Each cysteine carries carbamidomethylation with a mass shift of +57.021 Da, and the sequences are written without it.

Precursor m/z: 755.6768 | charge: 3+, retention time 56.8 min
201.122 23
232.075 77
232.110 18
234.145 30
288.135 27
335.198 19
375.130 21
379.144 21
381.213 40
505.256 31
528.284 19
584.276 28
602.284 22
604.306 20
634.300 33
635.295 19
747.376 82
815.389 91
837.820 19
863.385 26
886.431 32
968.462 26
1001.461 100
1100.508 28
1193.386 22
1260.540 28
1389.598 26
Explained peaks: 201.122 -> int(SL) | 232.075 -> b2 | 234.145 -> y2 | 375.130 -> int(CVD) | 379.144 -> b3 | 381.213 -> y3 | 528.284 -> y4 | 815.389 -> y7 | 886.431 -> y8 | 1001.461 -> y9 | 1260.540 -> y11 | 1389.598 -> y12
Candidate peptides:
1) ACFPSLSIECVDASEAFFSK (prob. 99%)
Modifications: only the fixed ones
Monoisotopic mass: 2264.0130 Da
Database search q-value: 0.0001
Protein: GMP synthase [glutamine-hydrolyzing] (TGGT1_230450, S7WIM0)
Position in protein: 319-338
Species: Toxoplasma gondii
Observed mass: 2264.009 Da
Order not fixed by the main ion series: A1-C2, P4-I8, C10-V11, S14-A16, S19-K20

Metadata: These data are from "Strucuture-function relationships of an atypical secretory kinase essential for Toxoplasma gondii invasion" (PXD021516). Organism of origin: Toxoplasma gondii GT1. Protease: trypsin. Run on Q Exactive Plus.